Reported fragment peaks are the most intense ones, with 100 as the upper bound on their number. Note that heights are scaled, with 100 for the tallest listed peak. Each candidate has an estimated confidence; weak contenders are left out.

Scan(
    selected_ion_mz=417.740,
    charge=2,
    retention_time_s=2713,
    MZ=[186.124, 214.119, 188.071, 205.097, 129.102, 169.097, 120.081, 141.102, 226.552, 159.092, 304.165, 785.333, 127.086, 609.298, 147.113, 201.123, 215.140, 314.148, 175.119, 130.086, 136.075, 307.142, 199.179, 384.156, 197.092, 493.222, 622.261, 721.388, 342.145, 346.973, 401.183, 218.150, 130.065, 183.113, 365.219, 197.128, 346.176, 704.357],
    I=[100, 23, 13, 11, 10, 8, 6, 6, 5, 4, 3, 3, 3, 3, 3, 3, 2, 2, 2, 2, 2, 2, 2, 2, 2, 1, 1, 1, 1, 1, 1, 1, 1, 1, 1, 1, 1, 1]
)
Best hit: LNELFAK [fairly high]
Elemental formula: C39H63N9O11 | Share of listed intensity explained: 12% | Protein's organism: Fervidobacterium changbaicum | Observed mass: 833.465 Da | Stretches of unproven order: N2-L4
Peak labels: y1-H2O at 129.102, immonium F at 120.081, y1 at 147.113, y2-NH3 at 201.123, y1-NH3 at 130.086, y6 at 721.388, y2 at 218.150, y3 at 365.219, y6-NH3 at 704.357

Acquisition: The sample under study is from Fervidobacterium changbaicum. Sample details: strain: CBS-1; genome: CP026721. Proteolytic enzyme: trypsin. Measured on Orbitrap Exploris 480.